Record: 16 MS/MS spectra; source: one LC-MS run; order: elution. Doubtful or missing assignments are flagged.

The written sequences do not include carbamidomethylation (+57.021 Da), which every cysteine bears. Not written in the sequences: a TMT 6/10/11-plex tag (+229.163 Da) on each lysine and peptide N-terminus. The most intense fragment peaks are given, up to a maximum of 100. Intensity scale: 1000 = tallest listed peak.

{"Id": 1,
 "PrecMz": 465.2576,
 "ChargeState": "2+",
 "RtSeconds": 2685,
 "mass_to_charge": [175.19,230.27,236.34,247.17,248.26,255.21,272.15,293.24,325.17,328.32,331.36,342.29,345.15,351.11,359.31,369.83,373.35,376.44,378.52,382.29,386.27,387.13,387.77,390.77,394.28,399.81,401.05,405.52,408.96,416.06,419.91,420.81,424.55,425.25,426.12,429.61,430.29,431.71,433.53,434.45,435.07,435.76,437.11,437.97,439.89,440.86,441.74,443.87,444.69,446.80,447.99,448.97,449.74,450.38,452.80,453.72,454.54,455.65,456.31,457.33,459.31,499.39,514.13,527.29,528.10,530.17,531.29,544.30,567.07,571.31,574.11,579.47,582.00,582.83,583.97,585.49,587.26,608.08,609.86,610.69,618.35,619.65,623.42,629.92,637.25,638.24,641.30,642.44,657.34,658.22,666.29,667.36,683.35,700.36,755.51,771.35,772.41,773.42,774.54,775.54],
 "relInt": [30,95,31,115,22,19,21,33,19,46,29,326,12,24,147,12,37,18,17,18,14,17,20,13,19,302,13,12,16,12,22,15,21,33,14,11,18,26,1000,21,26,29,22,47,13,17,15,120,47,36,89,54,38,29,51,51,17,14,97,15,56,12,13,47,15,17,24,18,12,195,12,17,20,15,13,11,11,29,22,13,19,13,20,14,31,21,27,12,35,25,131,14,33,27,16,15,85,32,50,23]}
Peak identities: nothing assigned
Peptide matches: no peptide assigned

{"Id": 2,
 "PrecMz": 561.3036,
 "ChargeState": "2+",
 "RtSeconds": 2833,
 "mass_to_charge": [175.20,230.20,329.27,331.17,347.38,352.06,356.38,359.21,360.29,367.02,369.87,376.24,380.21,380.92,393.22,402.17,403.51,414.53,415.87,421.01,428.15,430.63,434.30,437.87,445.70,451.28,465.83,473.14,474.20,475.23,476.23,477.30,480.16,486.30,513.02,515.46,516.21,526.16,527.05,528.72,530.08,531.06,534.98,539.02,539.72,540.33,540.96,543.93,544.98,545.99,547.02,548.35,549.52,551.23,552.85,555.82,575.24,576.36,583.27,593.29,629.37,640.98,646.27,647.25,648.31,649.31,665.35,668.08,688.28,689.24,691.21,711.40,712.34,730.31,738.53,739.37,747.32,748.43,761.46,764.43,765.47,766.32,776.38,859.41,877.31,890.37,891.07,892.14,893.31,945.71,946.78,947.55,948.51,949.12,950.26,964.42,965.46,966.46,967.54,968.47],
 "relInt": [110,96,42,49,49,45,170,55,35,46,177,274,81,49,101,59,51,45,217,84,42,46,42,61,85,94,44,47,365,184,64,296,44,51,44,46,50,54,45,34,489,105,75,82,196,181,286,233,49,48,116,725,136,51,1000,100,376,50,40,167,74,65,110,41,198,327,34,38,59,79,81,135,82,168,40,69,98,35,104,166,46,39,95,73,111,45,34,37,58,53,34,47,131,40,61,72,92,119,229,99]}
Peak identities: nothing assigned
Peptide matches: not identified

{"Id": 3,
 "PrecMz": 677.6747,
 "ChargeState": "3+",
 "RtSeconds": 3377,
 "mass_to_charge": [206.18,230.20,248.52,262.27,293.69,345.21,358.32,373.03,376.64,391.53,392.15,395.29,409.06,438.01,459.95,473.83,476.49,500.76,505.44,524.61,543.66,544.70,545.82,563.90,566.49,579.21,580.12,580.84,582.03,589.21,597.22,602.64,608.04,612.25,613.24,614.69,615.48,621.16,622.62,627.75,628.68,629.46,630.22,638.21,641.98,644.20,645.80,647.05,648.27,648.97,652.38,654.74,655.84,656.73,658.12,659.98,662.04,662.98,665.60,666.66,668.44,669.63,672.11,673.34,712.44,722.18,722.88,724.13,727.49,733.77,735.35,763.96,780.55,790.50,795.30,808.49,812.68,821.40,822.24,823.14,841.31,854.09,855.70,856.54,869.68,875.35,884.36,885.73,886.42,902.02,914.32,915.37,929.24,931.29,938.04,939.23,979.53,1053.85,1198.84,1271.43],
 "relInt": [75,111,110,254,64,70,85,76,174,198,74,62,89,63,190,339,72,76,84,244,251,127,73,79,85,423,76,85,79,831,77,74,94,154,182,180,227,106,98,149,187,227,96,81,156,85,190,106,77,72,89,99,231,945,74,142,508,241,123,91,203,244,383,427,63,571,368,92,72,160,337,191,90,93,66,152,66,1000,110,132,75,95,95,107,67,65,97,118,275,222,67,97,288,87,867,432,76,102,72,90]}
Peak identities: nothing assigned
Peptide matches: unidentified

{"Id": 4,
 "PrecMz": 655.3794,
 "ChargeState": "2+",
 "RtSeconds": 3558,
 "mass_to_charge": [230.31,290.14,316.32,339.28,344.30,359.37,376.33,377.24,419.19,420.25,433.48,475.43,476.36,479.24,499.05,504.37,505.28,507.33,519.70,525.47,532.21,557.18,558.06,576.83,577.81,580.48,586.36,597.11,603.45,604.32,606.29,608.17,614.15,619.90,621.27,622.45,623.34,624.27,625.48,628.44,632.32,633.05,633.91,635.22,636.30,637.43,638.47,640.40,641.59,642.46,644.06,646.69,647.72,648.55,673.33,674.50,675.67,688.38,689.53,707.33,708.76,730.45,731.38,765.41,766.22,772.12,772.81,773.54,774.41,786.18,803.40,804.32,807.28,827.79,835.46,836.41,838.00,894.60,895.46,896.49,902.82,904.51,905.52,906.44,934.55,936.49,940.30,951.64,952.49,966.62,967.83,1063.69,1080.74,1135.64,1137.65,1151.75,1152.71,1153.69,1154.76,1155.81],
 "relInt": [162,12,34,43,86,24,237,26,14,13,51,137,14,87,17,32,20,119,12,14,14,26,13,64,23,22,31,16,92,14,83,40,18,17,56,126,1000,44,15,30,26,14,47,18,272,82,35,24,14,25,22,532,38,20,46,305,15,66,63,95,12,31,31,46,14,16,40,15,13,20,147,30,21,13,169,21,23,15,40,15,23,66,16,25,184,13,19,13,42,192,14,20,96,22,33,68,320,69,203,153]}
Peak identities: 376.33 = y1 +K, 475.43 = y2 +V, 674.50 = y4 +QA, 803.40 = y5 +E, 966.62 = y6 +Y, 344.30 = b1 +N, 507.33 = b2 +Y, 636.30 = b3 +E, 835.46 = b5 +QA, 934.55 = b6 +V, 359.37 = y1-NH3, 316.32 = a1, 479.24 = a2, 646.69 = parent-H2O++, 377.24 = y1 M+1, 476.36 = y2 M+1, 637.43 = b3 M+1, 675.67 = y4 M+1, 804.32 = y5 M+1, 836.41 = b5 M+1
Peptide matches:
#1 NYEQAVK, 0.30
#2 NYEAQVK, 0.15

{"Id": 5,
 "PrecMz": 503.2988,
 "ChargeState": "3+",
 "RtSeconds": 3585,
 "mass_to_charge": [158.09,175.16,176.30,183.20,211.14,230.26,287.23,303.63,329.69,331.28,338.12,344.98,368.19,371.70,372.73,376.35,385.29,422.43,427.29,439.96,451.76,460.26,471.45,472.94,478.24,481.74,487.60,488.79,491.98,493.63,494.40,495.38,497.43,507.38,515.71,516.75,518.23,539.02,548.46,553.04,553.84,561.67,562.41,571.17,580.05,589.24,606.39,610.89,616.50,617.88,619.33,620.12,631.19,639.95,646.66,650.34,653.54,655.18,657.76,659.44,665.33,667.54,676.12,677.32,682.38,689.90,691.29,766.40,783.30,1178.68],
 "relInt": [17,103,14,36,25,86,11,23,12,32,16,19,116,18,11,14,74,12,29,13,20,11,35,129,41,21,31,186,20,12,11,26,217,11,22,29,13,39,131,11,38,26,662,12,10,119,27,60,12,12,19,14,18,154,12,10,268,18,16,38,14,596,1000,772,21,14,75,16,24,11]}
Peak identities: 175.16 = y1 +R, 385.29 = y3 +PI, 451.76 = y5++ +CK, 515.71 = y6++ +Q, 331.28 = b1 +T, 478.24 = b2 +F, 606.39 = b3 +Q, 562.41 = b5++ +CK, 610.89 = b6++ +P, 667.54 = b7++ +I, 368.19 = y3-NH3, 589.24 = y7++ or b3-NH3, 497.43 = parent-H2O+++
Peptide matches:
#1 TFQCKPIR, 0.99
Chemical formula: C62[13C]8H116N16[15N]2O16S
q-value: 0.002
Protein: Methionine aminopeptidase 2 (PAPYR_4890, A0ABQ8UIP8)
Order not fixed by the main ion series: C4-K5

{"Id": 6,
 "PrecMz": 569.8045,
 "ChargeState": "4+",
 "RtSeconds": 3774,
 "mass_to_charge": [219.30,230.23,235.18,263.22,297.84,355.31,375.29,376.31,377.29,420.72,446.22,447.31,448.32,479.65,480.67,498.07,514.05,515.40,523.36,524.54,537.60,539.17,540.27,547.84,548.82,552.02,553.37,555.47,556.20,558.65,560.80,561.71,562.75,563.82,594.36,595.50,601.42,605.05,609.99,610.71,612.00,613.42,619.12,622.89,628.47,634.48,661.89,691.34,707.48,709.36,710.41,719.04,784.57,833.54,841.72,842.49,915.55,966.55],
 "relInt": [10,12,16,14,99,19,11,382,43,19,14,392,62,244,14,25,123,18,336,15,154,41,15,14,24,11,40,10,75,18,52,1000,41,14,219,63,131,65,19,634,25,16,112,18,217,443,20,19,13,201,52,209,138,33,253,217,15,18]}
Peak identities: 376.31 = y1 +K, 447.31 = y2 +A, 594.36 = y3 +F, 297.84 = y3++, 709.36 = y4 +D, 605.05 = b6++, 661.89 = b7++ +N, 719.04 = b8++ +N, 479.65 = b8+++, 784.57 = b9++ +M, 523.36 = b9+++, 841.72 = b10++ +D, 561.71 = b10+++, 610.71 = b11+++ +F, 634.48 = b12+++ +A, 377.29 = y1 M+1, 448.32 = y2 M+1, 595.50 = y3 M+1, 710.41 = y4 M+1
Peptide matches:
#1 KPHEEENNMDFAK, 0.98
Chemical formula: C91[13C]12H161N22[15N]3O30S
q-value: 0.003
Protein: Serine/threonine-protein phosphatase 2A 55 kDa regulatory subunit B (PAPYR_2024, A0ABQ8UQM3)
Order not fixed by the main ion series: K1-E6

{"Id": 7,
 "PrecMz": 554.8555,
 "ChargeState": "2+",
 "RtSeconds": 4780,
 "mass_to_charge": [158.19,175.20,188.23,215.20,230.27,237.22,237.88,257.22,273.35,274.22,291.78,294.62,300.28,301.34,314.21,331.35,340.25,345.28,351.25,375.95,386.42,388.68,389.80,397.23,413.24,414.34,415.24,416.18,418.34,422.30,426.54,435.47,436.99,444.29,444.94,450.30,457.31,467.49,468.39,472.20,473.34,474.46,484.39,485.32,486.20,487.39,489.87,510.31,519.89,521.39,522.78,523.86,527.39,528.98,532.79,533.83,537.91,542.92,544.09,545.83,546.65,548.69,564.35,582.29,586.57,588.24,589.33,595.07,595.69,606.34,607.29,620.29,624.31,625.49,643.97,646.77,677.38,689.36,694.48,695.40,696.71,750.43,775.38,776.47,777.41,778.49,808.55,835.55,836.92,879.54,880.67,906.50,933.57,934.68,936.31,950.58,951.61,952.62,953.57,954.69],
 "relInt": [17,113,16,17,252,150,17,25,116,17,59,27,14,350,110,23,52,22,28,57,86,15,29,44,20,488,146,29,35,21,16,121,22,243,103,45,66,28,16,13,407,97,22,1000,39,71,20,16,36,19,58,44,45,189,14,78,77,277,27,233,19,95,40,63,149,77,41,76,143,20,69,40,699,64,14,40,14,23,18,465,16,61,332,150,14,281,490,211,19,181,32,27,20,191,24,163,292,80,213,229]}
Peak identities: 175.20 = y1 +R, 331.35 = y3 +GV, 527.39 = y5 +PV, 624.31 = y6 +P, 695.40 = y7 +A, 808.55 = y8 +L, 301.34 = b1 +A, 414.34 = b2 +L, 485.32 = b3 +A, 778.49 = b6 +PPV, 835.55 = b7 +G, 934.68 = b8 +V, 257.22 = y2-NH3, 314.21 = y3-NH3, 413.24 = y4-NH3, 564.35 = b4-H2O, 273.35 = a1, 386.42 = a2, 457.31 = a3, 545.83 = parent-H2O++, 415.24 = b2 M+1, 486.20 = b3 M+1, 625.49 = y6 M+1
Peptide matches:
#1 ALAPPVGVR, 0.99
Chemical formula: C48[13C]4H90N13[15N]O12
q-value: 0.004
Protein: Vault protein inter-alpha-trypsin domain (PAPYR_5583, A0ABQ8ULP1)
Order not fixed by the main ion series: P5-V6

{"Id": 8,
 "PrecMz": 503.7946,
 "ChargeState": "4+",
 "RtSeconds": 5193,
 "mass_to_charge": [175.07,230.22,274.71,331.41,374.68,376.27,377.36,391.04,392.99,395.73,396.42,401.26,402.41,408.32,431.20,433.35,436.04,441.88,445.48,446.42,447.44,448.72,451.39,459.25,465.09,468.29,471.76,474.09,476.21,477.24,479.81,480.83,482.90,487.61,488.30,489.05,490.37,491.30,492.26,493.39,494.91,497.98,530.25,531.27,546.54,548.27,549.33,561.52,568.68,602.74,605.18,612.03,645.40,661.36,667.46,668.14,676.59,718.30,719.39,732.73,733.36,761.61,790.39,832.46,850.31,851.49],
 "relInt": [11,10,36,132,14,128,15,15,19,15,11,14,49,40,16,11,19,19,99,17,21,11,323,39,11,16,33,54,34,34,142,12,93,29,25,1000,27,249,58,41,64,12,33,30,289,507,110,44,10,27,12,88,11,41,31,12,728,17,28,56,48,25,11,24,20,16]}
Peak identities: 376.27 = y1 +K, 491.30 = y2 +D, 548.27 = y3 +G, 274.71 = y3++, 661.36 = y4 +L, 331.41 = y4++, 447.44 = b6++, 561.52 = b8++ +DL, 612.03 = b9++ +T, 676.59 = b10++ +E, 451.39 = b10+++, 489.05 = b11+++ +L, 761.61 = b12++ +G, 546.54 = b13+++ +D, 530.25 = y3-H2O, 377.36 = y1 M+1, 492.26 = y2 M+1, 549.33 = y3 M+1
Peptide matches:
#1 RGISHLDLTELGDK, 0.95
Chemical formula: C82[13C]8H152N22[15N]2O27
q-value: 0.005
Protein: deoxyribose-phosphate aldolase (PAPYR_5681, A0ABQ8ULX1)
Order not fixed by the main ion series: R1-L6, D7-L8

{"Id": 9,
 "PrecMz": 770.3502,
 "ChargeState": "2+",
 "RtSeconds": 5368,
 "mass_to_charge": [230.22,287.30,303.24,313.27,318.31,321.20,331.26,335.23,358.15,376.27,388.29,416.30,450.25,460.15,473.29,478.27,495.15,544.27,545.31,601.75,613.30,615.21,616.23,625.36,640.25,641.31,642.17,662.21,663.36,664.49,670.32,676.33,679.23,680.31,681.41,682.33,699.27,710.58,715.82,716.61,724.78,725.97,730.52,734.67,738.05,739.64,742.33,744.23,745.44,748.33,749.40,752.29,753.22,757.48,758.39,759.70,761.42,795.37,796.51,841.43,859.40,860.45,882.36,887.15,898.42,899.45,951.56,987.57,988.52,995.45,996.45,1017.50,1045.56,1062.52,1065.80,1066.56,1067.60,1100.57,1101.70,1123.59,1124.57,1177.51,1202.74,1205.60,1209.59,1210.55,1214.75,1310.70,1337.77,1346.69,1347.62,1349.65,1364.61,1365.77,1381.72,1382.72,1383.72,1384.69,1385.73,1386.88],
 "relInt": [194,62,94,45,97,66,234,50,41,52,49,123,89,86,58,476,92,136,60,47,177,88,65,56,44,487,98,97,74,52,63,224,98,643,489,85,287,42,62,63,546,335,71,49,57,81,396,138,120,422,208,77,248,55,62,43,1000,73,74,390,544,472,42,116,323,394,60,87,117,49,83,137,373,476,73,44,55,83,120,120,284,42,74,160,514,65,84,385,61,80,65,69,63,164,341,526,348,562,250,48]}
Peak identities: nothing assigned
Peptide matches: no peptide assigned

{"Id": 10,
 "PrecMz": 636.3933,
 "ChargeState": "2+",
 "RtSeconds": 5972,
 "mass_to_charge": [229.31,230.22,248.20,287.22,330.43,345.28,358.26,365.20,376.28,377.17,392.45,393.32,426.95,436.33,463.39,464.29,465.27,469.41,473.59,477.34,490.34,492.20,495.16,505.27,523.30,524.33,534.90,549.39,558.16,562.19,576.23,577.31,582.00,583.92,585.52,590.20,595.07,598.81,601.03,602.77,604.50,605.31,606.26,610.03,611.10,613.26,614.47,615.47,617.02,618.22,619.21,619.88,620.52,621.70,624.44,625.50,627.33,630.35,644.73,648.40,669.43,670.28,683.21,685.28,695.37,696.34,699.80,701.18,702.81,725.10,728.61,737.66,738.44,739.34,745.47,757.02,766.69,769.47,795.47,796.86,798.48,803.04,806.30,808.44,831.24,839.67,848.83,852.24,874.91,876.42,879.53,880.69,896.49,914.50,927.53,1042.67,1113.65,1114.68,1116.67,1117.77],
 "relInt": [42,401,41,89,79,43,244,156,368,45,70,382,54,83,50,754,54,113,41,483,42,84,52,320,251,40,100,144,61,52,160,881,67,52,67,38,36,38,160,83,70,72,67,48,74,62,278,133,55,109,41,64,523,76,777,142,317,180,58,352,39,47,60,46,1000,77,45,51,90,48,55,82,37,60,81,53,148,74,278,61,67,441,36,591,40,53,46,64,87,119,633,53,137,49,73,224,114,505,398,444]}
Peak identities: 376.28 = y1 +K, 477.34 = y2 +T, 624.44 = y3 +F, 808.44 = y5 +AI, 464.29 = b2 +SF, 648.40 = b4 +AI, 795.47 = b5 +F, 896.49 = b6 +T, 358.26 = y1-H2O, 469.41 = y6-H2O++, 630.35 = b4-H2O, 436.33 = a2, 627.33 = parent-H2O++, 377.17 = y1 M+1, 465.27 = b2 M+1, 625.50 = y3 M+1
Peptide matches:
#1 SFAIFTK, 0.60

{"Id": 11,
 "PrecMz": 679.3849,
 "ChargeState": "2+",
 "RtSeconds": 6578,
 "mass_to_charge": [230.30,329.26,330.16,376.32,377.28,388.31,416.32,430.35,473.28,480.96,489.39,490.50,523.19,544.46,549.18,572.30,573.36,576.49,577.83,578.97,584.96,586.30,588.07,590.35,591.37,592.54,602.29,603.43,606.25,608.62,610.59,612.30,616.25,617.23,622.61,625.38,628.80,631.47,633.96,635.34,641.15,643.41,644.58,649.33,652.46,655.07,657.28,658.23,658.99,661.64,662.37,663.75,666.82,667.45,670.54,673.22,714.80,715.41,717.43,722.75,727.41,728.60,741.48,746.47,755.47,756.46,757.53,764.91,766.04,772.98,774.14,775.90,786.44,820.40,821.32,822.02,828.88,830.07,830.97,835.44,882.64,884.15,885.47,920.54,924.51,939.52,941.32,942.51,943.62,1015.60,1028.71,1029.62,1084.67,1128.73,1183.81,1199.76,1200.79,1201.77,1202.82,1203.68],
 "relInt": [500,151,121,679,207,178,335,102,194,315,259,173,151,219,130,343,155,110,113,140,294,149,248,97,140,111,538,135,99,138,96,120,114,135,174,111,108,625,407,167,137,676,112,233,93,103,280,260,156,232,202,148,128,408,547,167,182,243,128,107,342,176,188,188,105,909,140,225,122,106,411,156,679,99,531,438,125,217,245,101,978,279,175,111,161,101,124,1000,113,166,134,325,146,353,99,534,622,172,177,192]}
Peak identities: 602.29 = y5, 715.41 = y6 +L, 786.44 = y7 +A, 885.47 = y8 +V, 942.51 = y9 +G, 416.32 = b1 +W, 473.28 = b2 +G, 572.30 = b3 +V, 643.41 = b4 +A, 756.46 = b5 +L, 924.51 = b7 +PA, 1084.67 = b8 +C, 625.38 = b4-H2O, 388.31 = a1, 670.54 = parent-H2O++, 573.36 = b3 M+1, 603.43 = y5 M+1, 644.58 = b4 M+1, 757.53 = b5 M+1, 943.62 = y9 M+1
Peptide matches:
#1 WGVALPACVR, 0.98
Chemical formula: C59[13C]4H101N16[15N]O14S
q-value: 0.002
Protein: Cation channel sperm-associated protein subunit gamma (PAPYR_3365, A0ABQ8UQN5)
Order not fixed by the main ion series: P6-A7, V9-R10

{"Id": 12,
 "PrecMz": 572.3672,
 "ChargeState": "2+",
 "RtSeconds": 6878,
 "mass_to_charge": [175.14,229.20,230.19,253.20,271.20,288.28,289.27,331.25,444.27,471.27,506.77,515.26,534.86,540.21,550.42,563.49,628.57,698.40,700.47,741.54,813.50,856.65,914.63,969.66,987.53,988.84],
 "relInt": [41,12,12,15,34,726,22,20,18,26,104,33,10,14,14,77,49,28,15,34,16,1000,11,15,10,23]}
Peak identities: 175.14 = y1 +R, 288.28 = y2 +L, 331.25 = b1 +T, 515.26 = b3 +LA, 628.57 = b4 +I, 741.54 = b5 +I, 856.65 = b6 +D, 969.66 = b7 +L, 271.20 = y2-NH3, 563.49 = parent-H2O++
Peptide matches:
#1 TLAIIDLR, 0.95
Chemical formula: C49[13C]4H95N12[15N]O14
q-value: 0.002
Protein: Uncharacterized protein (PAPYR_698, A0ABQ8UU90)
Order not fixed by the main ion series: L2-A3

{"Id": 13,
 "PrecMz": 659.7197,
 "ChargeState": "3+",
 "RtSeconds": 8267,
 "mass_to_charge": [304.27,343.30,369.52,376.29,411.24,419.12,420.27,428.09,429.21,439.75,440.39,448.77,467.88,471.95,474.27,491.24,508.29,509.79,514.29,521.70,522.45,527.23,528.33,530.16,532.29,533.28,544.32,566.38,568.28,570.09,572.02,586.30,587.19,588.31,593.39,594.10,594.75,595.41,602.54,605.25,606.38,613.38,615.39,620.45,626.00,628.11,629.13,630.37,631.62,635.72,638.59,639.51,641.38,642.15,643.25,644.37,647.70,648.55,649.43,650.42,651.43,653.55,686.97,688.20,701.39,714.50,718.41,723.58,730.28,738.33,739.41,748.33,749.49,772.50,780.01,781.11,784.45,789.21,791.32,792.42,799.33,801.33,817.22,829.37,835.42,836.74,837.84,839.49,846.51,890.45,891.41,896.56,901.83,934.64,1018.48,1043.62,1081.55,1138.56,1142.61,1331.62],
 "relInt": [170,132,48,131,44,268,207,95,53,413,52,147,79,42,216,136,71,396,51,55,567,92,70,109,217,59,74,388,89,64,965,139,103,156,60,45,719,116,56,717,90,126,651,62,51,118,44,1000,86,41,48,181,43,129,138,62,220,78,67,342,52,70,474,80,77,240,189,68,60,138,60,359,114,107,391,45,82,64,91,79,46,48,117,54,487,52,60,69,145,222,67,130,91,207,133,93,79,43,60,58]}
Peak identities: 376.29 = y1 +K, 491.24 = y2 +D, 605.25 = y3 +N, 718.41 = y4 +L, 846.51 = y6 +GA, 784.45 = b5, 1018.48 = b7 +YA, 509.79 = b7++, 566.38 = b8++ +L, 594.75 = b9++ +G, 630.37 = b10++ +A, 686.97 = b11++ +L, 701.39 = y4-NH3, 772.50 = y5-NH3, 474.27 = y2-NH3 or b6++, 588.31 = y3-NH3 or y9-H2O++, 606.38 = y3 M+1
Peptide matches:
#1 ALEQLYALGALNDK, 0.90
Chemical formula: C84[13C]8H151N19[15N]2O26
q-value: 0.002
Protein: RNA helicase (PAPYR_7523, A0ABQ8UGY0)
Order not fixed by the main ion series: A1-L5, Y6-A7

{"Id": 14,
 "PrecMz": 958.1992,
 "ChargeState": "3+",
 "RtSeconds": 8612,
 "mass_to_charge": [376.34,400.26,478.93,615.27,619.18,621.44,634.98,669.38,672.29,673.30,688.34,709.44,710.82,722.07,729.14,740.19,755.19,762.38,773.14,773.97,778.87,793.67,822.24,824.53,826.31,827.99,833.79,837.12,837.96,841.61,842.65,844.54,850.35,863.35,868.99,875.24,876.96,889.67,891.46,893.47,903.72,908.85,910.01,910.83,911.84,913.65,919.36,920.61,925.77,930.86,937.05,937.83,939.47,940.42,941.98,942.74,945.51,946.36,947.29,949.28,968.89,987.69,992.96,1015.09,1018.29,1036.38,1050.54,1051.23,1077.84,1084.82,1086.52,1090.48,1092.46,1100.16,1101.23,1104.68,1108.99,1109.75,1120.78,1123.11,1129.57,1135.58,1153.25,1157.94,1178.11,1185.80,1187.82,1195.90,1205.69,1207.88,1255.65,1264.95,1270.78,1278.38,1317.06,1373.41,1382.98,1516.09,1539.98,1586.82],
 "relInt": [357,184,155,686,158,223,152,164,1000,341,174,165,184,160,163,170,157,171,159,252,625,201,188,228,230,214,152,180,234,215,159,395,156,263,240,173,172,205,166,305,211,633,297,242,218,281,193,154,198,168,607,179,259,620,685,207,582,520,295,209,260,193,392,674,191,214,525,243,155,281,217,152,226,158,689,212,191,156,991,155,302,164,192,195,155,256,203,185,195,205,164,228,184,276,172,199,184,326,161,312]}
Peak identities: 376.34 = y1 +K, 615.27 = y4 +PAA, 672.29 = y5 +G, 844.54 = y7 +AT, 688.34 = y12++, 1123.11 = y21++, 1187.82 = y22++ +E, 400.26 = b2 +AV, 1084.82 = b9, 1270.78 = b11 +AD, 908.85 = b16++, 1015.09 = b18++ +LV, 1050.54 = b19++ +A, 1101.23 = b20++ +T, 1129.57 = b21++ +G, 1178.11 = b22++ +P, 1120.78 = b21-H2O++, 673.30 = y5 M+1
Peptide matches:
#1 AVVESLGAQADQVDGFLVATGPAAK, 0.90
Chemical formula: C122[13C]8H212N30[15N]2O40
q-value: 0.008
Protein: Vacuolar protein sorting-associated protein 8 (PAPYR_3820, A0ABQ8ULM2)
Order not fixed by the main ion series: A1-V2, S5-Q9, A10-D11, Q12-V13, D14-F16, L17-V18

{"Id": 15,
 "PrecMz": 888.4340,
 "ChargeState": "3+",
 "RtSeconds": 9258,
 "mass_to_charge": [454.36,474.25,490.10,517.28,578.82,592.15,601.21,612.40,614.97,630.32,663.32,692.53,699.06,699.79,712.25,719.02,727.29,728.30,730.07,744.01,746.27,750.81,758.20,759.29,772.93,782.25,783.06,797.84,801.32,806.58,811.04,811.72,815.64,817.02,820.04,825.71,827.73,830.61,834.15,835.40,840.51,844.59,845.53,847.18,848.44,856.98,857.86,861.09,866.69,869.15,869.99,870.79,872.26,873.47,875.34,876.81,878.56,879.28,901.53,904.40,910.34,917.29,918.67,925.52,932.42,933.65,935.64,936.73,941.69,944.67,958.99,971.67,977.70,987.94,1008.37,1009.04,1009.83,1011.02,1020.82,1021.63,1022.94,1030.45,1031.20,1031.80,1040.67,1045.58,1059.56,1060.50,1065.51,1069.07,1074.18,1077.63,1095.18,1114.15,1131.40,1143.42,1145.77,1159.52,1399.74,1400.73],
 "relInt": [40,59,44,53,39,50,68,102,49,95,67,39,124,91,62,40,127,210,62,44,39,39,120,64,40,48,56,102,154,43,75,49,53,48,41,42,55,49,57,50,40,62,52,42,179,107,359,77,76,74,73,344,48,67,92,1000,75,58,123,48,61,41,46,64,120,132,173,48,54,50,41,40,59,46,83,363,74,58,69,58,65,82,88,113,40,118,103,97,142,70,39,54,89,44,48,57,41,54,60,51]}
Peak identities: nothing assigned
Peptide matches: no peptide assigned

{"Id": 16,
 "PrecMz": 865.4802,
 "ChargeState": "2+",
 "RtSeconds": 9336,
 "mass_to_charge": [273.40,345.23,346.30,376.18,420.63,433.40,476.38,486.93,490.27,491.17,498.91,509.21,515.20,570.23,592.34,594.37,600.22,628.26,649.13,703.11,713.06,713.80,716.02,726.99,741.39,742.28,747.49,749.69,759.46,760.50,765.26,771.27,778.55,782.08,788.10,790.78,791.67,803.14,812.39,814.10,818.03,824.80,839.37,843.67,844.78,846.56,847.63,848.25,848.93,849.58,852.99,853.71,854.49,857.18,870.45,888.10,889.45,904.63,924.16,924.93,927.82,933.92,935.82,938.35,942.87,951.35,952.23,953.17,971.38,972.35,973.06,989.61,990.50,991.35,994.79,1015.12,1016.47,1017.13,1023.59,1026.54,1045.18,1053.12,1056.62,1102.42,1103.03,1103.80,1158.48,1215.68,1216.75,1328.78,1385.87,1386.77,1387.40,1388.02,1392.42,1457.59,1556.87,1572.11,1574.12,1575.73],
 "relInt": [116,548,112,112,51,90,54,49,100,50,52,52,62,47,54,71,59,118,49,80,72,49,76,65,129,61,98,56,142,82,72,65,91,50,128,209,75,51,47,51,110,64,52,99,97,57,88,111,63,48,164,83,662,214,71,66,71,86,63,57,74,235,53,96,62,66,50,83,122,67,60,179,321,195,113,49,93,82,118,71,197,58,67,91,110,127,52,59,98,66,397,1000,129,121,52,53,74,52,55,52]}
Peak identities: 515.20 = y4, 759.46 = y6 +ML, 989.61 = y8 +TE, 1385.87 = y11 +PWL, 345.23 = b1 +D, 628.26 = b3 +PW, 741.39 = b4 +L, 971.38 = b6 +TE, 1215.68 = b8 +ML, 1328.78 = b9 +L, 870.45 = y7-H2O, 600.22 = a3, 1102.42 = b7 or y9, 742.28 = b4 M+1, 760.50 = y6 M+1, 972.35 = b6 M+1
Peptide matches:
#1 DPWLTEMLLQVR, 0.95
Chemical formula: C76[13C]4H129N18[15N]O21S
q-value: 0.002
Protein: Uncharacterized protein (PAPYR_8901, A0ABQ8U9L5)
Order not fixed by the main ion series: P2-W3, T5-E6, M7-L8, Q10-R12

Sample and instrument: The biological material was derived from Paratrimastix pyriformis. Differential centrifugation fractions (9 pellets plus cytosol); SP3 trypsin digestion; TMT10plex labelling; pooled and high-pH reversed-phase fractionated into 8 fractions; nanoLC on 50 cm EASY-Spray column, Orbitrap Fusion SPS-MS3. Experimental condition: material: cells; tmt channels: differential centrifugation subcellular fractions (LOPIT). The protein sample was treated with trypsin for digestion. These are CID spectra acquired on Orbitrap Fusion. Fragment m/z values are accurate only to about 0.5.